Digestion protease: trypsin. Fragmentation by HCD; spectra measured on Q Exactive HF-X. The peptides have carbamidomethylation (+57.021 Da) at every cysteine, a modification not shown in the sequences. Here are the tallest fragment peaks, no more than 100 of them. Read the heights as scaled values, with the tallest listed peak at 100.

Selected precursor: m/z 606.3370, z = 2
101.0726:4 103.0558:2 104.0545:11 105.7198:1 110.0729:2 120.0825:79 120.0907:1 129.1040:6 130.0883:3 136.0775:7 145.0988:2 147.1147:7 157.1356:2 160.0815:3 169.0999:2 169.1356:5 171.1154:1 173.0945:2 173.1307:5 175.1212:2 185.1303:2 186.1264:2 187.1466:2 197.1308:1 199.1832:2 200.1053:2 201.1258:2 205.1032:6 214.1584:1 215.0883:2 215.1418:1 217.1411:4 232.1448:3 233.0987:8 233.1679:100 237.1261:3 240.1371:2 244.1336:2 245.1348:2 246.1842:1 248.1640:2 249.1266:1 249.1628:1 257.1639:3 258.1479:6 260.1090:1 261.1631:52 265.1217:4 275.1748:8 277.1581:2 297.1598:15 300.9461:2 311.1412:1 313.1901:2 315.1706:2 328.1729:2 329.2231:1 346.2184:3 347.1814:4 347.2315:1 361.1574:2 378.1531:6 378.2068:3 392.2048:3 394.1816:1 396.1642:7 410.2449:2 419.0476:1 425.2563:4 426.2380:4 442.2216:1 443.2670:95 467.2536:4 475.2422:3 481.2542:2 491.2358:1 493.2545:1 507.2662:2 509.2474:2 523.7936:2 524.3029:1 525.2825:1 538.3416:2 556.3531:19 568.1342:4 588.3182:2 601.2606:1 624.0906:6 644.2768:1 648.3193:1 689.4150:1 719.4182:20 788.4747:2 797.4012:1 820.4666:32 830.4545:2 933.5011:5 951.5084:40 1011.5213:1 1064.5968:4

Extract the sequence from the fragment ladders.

The precursor ion (m/z 606.3370, charge 2+) has a neutral mass of 1210.659 Da.

Series: y; read from: C-terminus; start: water plus a proton (19.018):
y1 147.1147: +128.0969 = K
y2 275.1748: +128.0601 = Q
y4 443.2670: +168.0922 = perhaps A + P (order unknown)
y5 556.3531: +113.0861 = L/I
y6 719.4182: +163.0651 = Y
y7 820.4666: +101.0484 = T
y8 951.5084: +131.0418 = M
y9 1064.5968: +113.0884 = L/I
Whole peptide (MH+) minus the last y ion: 147.07 = F

In the b series, reading runs from the N-terminus and begins at a proton (1.007):
b2 261.1631: +260.1558 = perhaps F + L/I (order unknown)
b3 392.2048: +131.0417 = M
b4 493.2545: +101.0497 = T

From these steps alone: FLMTYL<168.0922>QK. Leu and Ile weigh the same, so both are written L.

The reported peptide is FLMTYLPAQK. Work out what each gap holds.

- PA: calculated 168.090, observed 168.0922
Whole peptide: calculated 1210.642 Da, measured 1210.659.

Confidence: 99%
Explained peaks: 147.1147 (y1+); 275.1748 (y2+); 443.2670 (y4+); 556.3531 (y5+); 719.4182 (y6+); 820.4666 (y7+); 951.5084 (y8+); 1064.5968 (y9+); 261.1631 (b2+); 392.2048 (b3+); 493.2545 (b4+); 129.1040 (y1-H2O+); 130.0883 (y1-NH3+); 257.1639 (y2-H2O+); 258.1479 (y2-NH3+); 425.2563 (y4-H2O+); 426.2380 (y4-NH3+); 933.5011 (y8-H2O+); 467.2536 (y8-H2O++); 523.7936 (y9-H2O++); 475.2422 (b4-H2O+); 233.1679 (a2+); 169.0999 (int PA); 200.1053 (int AQ); 205.1032 (int MT-CO); 215.0883 (int MT-H2O); 217.1411 (int LM-CO); 233.0987 (int MT); 237.1261 (int TY-CO); 245.1348 (int LM); 249.1628 (int YL-CO); 265.1217 (int TY); 277.1581 (int YL); 297.1598 (int PAQ); 378.1531 (int MTY-H2O); 378.2068 (int TYL); 396.1642 (int MTY); 410.2449 (int LPAQ); 509.2474 (int LMTY); 101.0726 (Imm-Q); 104.0545 (Imm-M); 120.0825 (Imm-F); 136.0775 (Imm-Y)